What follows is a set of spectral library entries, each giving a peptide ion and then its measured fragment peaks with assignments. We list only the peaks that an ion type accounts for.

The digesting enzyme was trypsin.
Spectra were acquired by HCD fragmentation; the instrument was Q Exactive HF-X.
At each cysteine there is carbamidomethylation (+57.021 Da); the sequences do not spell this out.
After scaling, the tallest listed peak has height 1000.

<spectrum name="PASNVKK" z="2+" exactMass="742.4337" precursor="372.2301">
<mz>101.109 129.104 130.088 141.104 147.115 169.100 202.085 228.174 256.133 257.201 273.124 275.211 301.156 352.165 353.148 363.223 370.177 374.280 441.251 451.240 452.223 469.247 488.325 557.354 575.359 579.332 597.347 628.385 646.397</mz>
<intensity>27 1000 402 616 562 387 142 91 93 58 114 226 103 65 37 171 273 55 201 31 51 215 36 33 609 92 57 82 869</intensity>
<ann>"immonium K" "y1-18" "y1-17" "a2" "y1" "b2" "int(SN)" "int(VK)" "b3" "y2-18" "int(ASN)" "y2" "int(SNV)" "b4-18" "b4-17" "precursor-18^2" "b4" "y3" "a5" "b5-18" "b5-17" "b5" "y4" "y5-18" "y5" "b6-18" "b6" "y6-18" "y6"</ann>
</spectrum>
Chance of being right: 99%

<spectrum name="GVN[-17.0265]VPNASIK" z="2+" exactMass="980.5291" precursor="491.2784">
<mz>129.104 130.088 147.115 157.099 197.131 212.106 236.106 254.116 260.200 283.144 294.150 315.191 347.234 370.176 408.193 418.273 482.278 532.316 611.363 629.371 704.346 728.442 825.458</mz>
<intensity>1000 118 198 102 19 24 27 52 55 38 17 31 66 32 22 42 20 122 19 272 19 27 383</intensity>
<ann>"a2" "y1-17" "y1" "b2" "int(VP)" "int(PN)" "b3-18" "b3" "y2" "int(PNA)" "int(N[-17.0265]VP)" "y6^2" "y3" "int(PNAS)" "int(N[-17.0265]VPN)" "y4" "precursor-18^2" "y5" "y6-18" "y6" "b8-18" "y7" "y8"</ann>
</spectrum>
Chance of being right: 90%